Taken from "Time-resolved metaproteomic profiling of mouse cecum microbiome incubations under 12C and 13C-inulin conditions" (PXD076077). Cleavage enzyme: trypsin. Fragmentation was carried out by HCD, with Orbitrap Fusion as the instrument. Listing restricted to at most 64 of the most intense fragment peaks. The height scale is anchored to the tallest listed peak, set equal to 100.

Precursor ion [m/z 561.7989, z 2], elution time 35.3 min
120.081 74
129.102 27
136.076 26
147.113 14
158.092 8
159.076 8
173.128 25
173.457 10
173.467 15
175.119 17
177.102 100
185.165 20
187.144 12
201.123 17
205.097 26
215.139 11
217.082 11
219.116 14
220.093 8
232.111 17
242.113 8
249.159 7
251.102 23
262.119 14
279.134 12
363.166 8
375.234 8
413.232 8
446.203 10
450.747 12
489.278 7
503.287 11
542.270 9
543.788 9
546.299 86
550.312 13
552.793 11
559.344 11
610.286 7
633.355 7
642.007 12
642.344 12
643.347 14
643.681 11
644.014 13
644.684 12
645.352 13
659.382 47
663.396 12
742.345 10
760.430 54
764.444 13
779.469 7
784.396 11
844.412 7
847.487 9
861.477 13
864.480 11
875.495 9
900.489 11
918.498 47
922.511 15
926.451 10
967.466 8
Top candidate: GFGTTLGNSLR
ID confidence: 99%
Elemental formula: C48H79N15O16; Theoretical neutral mass: 1121.5829 Da; Precursor mass error: +0.3 ppm; Cleavages seen: 8 of 10; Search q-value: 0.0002; Measured neutral mass: 1121.583 Da; Residues whose order the peaks leave open: G1-F2, S9-L10
Fragment matches:
y1 175.119
y3 375.234
y4 489.278
y5 546.299
y6 659.382
y7 760.430
y8 861.477
y9 918.498
b2 205.097
b3 262.119
b4 363.166
y1-NH3 158.092
y9-H2O 900.489
y9-H2O^2 450.747
b5-H2O 446.203
a2 177.102
precursor-H2O^2 552.793
int GT 159.076
int SL-CO 173.128
int TL-CO 187.144
int SL 201.123
int TL 215.139
immonium F 120.081